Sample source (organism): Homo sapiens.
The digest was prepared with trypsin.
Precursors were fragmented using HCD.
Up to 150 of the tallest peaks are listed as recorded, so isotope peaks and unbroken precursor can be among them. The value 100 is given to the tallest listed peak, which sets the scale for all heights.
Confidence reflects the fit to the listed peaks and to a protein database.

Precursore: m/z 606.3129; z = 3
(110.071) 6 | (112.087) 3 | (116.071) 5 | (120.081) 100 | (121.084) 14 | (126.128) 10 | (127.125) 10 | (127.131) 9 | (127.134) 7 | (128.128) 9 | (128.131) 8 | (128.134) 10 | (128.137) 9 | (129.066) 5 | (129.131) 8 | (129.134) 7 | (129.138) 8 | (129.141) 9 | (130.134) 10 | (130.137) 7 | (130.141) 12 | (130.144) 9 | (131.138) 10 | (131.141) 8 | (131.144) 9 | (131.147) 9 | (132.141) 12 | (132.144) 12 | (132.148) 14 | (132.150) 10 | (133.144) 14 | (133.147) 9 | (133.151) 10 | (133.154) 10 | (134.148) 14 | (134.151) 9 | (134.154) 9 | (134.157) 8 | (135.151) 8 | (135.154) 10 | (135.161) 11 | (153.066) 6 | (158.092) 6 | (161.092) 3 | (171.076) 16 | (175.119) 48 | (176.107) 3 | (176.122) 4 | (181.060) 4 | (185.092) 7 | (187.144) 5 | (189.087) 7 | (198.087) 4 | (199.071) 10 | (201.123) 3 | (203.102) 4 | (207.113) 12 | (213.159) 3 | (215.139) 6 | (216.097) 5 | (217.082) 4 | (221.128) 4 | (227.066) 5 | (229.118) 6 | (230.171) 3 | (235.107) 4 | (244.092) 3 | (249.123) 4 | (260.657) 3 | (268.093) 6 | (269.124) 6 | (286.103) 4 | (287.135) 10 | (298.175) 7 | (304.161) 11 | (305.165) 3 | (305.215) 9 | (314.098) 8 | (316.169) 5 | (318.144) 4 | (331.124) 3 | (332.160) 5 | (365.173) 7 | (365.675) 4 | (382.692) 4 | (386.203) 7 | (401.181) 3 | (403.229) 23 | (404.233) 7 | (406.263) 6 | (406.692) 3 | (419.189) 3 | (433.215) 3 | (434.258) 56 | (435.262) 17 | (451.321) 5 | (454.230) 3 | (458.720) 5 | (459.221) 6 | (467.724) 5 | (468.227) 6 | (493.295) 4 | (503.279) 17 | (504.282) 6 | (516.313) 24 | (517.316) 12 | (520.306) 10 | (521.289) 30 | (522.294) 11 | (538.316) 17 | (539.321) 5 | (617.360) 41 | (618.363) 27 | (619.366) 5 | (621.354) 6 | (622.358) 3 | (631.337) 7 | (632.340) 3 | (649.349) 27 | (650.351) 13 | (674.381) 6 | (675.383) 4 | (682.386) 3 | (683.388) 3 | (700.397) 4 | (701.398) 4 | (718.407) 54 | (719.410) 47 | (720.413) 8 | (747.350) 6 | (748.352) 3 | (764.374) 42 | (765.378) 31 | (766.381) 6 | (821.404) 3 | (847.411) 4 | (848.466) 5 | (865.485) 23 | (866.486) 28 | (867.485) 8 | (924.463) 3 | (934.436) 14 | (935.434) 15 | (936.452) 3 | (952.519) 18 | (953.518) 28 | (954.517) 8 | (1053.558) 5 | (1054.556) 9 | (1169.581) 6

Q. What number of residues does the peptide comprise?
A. 13 residues.

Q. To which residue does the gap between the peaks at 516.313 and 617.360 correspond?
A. The peaks are 101.047 apart, matching threonine (T) with residue mass 101.048.

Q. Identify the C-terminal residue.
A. Arginine, i.e. R.

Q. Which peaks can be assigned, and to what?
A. 175.119 = y1 +R; 304.161 = y2 +E; 403.229 = y3 +V; 516.313 = y4 +L; 617.360 = y5 +T; 718.407 = y6 +T; 865.485 = y7 +F; 952.519 = y8 +S; 1053.558 = y9 +T; 434.258 = b1 +[TMTpro]-E; 521.289 = b2 +S; 649.349 = b3 +Q; 764.374 = b4 +D; 158.092 = y1-NH3; 287.135 = y2-NH3; 386.203 = y3-NH3; 700.397 = y6-H2O; 503.279 = b2-H2O; 631.337 = b3-H2O; 747.350 = b4-NH3; 847.411 = b5-H2O; 934.436 = b6-H2O; 935.434 = b6-NH3; 406.263 = a1; 493.295 = a2; 621.354 = a3; 161.092 = internal TS-CO; 171.076 = internal TS-H2O; 185.092 = internal TT-H2O; 187.144 = internal TL-CO; 189.087 = internal TS; 198.087 = internal SQ-H2O; 199.071 = internal DT-H2O; 201.123 = internal VE-CO; 203.102 = internal TT; 207.113 = internal SF-CO; 213.159 = internal LV; 215.139 = internal TL; 216.097 = internal SQ; 217.082 = internal DT; 221.128 = internal FT-CO; 229.118 = internal VE; 235.107 = internal SF; 244.092 = internal QD; 249.123 = internal FT; 331.124 = internal SQD; 112.087 = imm(R-NH3); 120.081 = imm(F); 305.215 = intact tag; 126.128 = reporter; 127.125 = reporter; 127.131 = reporter; 127.134 = reporter; 128.128 = reporter; 128.131 = reporter; 128.134 = reporter; 128.137 = reporter; 129.131 = reporter; 129.134 = reporter; 129.138 = reporter; 129.141 = reporter; 130.134 = reporter; 130.137 = reporter; 130.141 = reporter; 130.144 = reporter; 131.138 = reporter; 131.141 = reporter; 131.144 = reporter; 131.147 = reporter; 132.141 = reporter; 132.144 = reporter; 132.148 = reporter; 132.150 = reporter; 133.144 = reporter; 133.147 = reporter; 133.151 = reporter; 133.154 = reporter; 134.148 = reporter; 134.151 = reporter; 134.154 = reporter; 134.157 = reporter; 135.151 = reporter; 135.154 = reporter; 135.161 = reporter; 121.084 = imm(F) 13C; 176.122 = y1 13C; 305.165 = y2 13C; 404.233 = y3 13C; 435.262 = b1 13C; 504.282 = b2-H2O 13C; 517.316 = y4 13C; 522.294 = b2 13C; 618.363 = y5 13C; 619.366 = y5 13C2; 622.358 = a3 13C; 632.340 = b3-H2O 13C; 650.351 = b3 13C; 719.410 = y6 13C; 720.413 = y6 13C2; 748.352 = b4-NH3 13C; 765.378 = b4 13C; 766.381 = b4 13C2

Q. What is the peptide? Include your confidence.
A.
  [TMTpro]-ESQDTSFTTLVER, 99%

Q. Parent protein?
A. Glutamine--fructose-6-phosphate aminotransferase [isomerizing] 1 (GFPT1, Q06210), residues 164 to 176.